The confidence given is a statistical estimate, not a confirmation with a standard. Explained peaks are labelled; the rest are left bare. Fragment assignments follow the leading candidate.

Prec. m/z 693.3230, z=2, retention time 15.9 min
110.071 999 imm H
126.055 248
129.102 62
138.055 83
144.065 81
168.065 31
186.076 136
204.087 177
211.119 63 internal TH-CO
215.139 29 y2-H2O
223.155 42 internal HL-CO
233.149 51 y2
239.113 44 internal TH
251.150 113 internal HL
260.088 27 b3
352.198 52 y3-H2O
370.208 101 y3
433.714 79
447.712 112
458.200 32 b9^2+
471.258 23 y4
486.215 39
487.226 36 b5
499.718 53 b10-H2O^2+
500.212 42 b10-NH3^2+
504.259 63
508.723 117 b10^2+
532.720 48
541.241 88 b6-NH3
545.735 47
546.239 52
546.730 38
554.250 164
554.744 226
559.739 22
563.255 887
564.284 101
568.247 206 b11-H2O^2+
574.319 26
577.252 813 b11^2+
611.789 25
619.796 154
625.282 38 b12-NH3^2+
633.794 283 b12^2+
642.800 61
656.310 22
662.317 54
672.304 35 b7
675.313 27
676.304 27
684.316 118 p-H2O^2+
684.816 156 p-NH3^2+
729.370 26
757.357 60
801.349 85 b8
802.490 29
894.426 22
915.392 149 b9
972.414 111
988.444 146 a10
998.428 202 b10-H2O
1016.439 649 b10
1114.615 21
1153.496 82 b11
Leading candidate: SGDARANENTHLT
Posterior probability: 99%
Also possible: nothing close
Elemental formula: C54H88N20O23
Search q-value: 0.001
Protein: Chorion peroxidase-like (LOC108252665, A0A1S4EE41)
Position in protein: 148-160
Precursor neutral mass: 1384.631 Da

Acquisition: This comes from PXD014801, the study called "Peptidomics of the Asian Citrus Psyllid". The biological material was derived from Diaphorina citri. The study develops methods to extract endogenous peptides from the Asian citrus psyllid, the insect vector of the bacteria causing Huanglongbing, and describes its native peptidome with a focus on candidate neuropeptides. Phenol, chloroform/methanol and TCA/acetone extraction methods were compared. Take into account that no protease digestion was applied to these peptides. Tandem mass spectra were obtained on Orbitrap Fusion Lumos.